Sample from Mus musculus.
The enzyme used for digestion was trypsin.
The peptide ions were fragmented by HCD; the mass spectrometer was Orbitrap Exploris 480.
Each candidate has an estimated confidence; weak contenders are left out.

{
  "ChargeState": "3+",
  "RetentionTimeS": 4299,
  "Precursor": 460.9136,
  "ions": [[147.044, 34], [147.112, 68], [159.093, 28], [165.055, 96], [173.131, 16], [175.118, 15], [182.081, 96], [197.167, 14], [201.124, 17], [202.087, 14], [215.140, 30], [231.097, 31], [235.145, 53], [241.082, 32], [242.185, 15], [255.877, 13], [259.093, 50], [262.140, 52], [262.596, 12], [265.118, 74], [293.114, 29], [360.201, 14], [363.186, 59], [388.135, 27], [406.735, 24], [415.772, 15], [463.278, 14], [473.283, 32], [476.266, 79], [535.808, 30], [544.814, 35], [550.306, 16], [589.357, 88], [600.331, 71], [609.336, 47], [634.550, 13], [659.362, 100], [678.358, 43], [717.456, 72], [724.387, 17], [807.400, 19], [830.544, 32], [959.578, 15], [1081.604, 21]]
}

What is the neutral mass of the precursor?
1379.719 Da, calculated as (m/z − 1.00728) × 3.

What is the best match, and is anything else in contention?
YEEEIKILTDK [confident]

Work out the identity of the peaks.
y(1)	147.112
y(2)	262.140
y(3)	363.186
y(5)	589.357
y(6)	717.456
y(7)	830.544
y(7)^2	415.772
y(8)	959.578
y(9)^2	544.814
y(10)^2	609.336
b(2)	293.114
y(9)-H2O^2	535.808
y(10)-H2O^2	600.331
a(2)	265.118
LT internal	215.140
EE-CO internal	231.097
EE-H2O internal	241.082
IK internal	242.185
EE internal	259.093
EEE internal	388.135

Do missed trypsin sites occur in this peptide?
Yes, 1; the enzyme did not cut after K6.

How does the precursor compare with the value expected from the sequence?
That is an error of +0.4 ppm, since the calculated m/z is 460.9134.